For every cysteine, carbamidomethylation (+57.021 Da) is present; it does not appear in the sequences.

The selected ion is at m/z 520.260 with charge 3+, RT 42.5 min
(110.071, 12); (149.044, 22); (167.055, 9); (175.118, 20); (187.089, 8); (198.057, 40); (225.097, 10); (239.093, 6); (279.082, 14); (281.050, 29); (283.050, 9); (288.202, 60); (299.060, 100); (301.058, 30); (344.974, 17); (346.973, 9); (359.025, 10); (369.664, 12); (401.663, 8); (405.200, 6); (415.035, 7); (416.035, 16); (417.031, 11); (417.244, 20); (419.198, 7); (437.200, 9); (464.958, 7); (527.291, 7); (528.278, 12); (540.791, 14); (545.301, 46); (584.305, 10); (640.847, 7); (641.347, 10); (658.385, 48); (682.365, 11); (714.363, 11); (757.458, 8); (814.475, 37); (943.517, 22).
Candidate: MM(ox)LSHEGVLQEIR, favoured, 70%; M(ox)MLSHEGVLQEIR, outside chance, 25%
These differ only in where the modification sits.
Source protein: Coiled-coil domain-containing protein 158 (CCDC158, Q5M9N0)
Fragment annotation for the first candidate:
288.20	y2
658.39	y5
545.30	y4
814.48	y7
943.52	y8
417.24	y3
175.12	y1
279.08	b2
540.79	y9^2+
528.28	y4-NH3
110.07	immonium H
682.37	y12-CH4SO^2+
714.36	y12^2+
225.10	internal SH
584.31	y10^2+
641.35	y11^2+ isotope
401.66	b7^2+
757.46	y6
640.85	y11^2+
527.29	y4-H2O

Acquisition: This one is from Homo sapiens. The proteins were cleaved with trypsin. Ion dissociation was performed by HCD.